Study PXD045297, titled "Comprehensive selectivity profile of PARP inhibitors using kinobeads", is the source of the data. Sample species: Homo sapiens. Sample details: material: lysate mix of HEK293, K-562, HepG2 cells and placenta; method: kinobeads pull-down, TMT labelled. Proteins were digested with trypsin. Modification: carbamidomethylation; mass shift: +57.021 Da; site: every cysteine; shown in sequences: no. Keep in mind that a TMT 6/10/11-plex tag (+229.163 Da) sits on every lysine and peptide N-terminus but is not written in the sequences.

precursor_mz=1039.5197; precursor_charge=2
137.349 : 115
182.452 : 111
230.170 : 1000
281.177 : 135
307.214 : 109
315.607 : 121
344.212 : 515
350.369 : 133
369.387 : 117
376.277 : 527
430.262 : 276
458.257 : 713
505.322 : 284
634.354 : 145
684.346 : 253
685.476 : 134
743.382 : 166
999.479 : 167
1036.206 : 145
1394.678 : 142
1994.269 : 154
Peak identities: whole tag (230.170), b1 (344.212), y1 (376.277), a2 (430.262), b2 (458.257), y2 (505.322), y3 (634.354), b4 (684.346), b7 (999.479), y10 (1394.678)
Proposed peptide: NNPESVEENTTEEK
Certainty: confident
Elemental formula: C80[13C]8H142N20[15N]2O35
Monoisotopic mass: 2077.0217 Da
Mass error: +1.5 ppm
Intensity explained: 74%
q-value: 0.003
Taxon: Homo sapiens
Observed mass: 2077.025 Da
Order not shown by the fragments: P3-E4, S5-E7, E8-T11